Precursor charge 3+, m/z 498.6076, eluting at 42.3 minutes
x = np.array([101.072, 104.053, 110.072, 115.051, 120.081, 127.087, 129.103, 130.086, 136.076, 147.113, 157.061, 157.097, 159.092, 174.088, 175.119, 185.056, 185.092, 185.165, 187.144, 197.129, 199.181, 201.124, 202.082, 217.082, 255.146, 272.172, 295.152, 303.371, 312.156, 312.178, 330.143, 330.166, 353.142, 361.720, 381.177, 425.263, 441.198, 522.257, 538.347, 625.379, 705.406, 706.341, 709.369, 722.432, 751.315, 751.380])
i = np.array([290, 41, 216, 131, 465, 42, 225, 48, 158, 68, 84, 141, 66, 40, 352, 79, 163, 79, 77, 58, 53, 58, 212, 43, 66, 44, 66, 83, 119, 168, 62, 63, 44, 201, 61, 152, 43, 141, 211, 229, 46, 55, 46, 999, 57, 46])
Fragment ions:
  175.12 y1 +R
  312.18 y2 +H
  425.26 y3 +I
  538.35 y4 +L
  625.38 y5 +S
  722.43 y6 +P
  361.72 y6++
  202.08 b2 +SN
  330.14 b3 +Q
  295.15 y2-NH3
  705.41 y6-NH3
  185.06 b2-NH3
  174.09 a2
  157.10 int. PS-CO
  185.09 int. PS
  201.12 int. SL
  217.08 int. DT
  312.16 int. LDT-H2O
  330.17 int. LDT
  101.07 immonium Q
  110.07 immonium H
Matches:
  SNQLDTLPSLIHR (confidence 99%)
Explained intensity: 63%; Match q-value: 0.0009; Order not shown by the fragments: S1-N2, L4-L7

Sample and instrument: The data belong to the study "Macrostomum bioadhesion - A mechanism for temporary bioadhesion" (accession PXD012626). The sample was obtained from Macrostomum lignano. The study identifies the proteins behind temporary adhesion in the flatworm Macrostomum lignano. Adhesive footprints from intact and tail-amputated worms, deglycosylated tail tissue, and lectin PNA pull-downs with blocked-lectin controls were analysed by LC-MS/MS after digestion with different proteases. Sample conditions: strain: DV1; material: tail tissue; extract: deglycosylated. Digestion protease: trypsin. Measured on Q Exactive (HCD).